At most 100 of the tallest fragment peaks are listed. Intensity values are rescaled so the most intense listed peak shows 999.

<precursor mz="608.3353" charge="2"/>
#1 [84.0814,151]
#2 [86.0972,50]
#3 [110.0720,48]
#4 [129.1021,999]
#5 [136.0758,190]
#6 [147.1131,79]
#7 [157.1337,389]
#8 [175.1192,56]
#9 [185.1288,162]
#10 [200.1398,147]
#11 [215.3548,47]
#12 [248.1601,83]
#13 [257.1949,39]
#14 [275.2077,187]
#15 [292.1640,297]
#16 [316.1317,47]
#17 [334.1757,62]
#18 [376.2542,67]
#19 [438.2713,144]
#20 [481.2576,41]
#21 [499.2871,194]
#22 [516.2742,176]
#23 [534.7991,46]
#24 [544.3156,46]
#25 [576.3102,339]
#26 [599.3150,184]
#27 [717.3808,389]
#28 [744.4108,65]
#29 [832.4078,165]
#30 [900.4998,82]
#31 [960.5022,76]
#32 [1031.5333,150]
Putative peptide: AIAKDPEDKTK
Chance of being right: 0.99
Modifications: none | Elemental formula: C52H90N14O19 | Theoretical neutral mass: 1214.6507 Da | Error: +4.4 ppm | Intensity explained: 60% | Bonds covered: 7 of 10 | Taxon: Nasonia vitripennis
Ions assigned:
y1-H2O 129.1021
a2 157.1337
y6 717.3808
b5 499.2871
y9^2 516.2742
y7 832.4078
b2 185.1288
imm(K-NH3) 84.0814
y9 1031.5333
y2 248.1601
y1 147.1131
y8 960.5022
y3 376.2542
imm(L/I) 86.0972

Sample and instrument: Species sampled: Nasonia vitripennis. Protease: trypsin. For these measurements the instrument was Q Exactive HF.